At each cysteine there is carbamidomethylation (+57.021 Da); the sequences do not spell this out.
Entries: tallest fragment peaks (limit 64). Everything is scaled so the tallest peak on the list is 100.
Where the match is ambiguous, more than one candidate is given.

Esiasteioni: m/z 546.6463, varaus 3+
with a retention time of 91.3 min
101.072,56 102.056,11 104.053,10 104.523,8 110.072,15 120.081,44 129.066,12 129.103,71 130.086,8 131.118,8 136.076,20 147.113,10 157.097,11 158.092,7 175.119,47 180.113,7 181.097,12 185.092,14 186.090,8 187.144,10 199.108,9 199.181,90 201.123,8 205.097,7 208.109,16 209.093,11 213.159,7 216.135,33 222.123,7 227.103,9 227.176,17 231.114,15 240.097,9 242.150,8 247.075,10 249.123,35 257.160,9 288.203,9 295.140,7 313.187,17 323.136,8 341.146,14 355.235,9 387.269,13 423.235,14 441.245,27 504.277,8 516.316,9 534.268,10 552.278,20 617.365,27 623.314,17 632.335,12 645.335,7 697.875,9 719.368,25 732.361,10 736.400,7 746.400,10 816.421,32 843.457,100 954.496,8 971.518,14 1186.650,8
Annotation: 175.119 is y1 +R, 288.203 is y2 +I, 387.269 is y3 +V, 516.316 is y4 +E, 617.365 is y5 +T, 746.400 is y6 +E, 843.457 is y7 +P, 971.518 is y8 +Q, 1186.650 is y10 +SK, 227.176 is b2 +LI, 355.235 is b3 +Q, 158.092 is y1-NH3, 954.496 is y8-NH3, 697.875 is y12-NH3^2+, 199.181 is a2, 313.187 is internal-PSK, 441.245 is internal-QPSK, 101.072 is immonium Q, 102.056 is immonium E
Rank 1: LIQPSKQPETEVIR (99%)
Formula: C72H124N20O23
Monoisotopic mass: 1636.9148 Da
Precursor error: +1.4 ppm
Share of listed intensity explained: 43%
Bonds covered: 11 of 13
From protein: Tetratricopeptide repeat protein (L490_0651, A0ABR4RG15)
Location: 63-76
Precursor neutral mass: 1636.917 Da
Probable second peptide in the scan: EFPSQESLR, charge 2, m/z 546.77; its peaks: 504.277 is y4, 632.335 is y5, 719.368 is y6, 816.421 is y7

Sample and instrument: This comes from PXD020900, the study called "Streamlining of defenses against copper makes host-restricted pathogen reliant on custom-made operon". Sample: Bordetella bronchiseptica. Sample details: material: cells; medium: Stainer-Scholte medium. The enzyme used for digestion was trypsin. The instrument in this experiment was Q Exactive.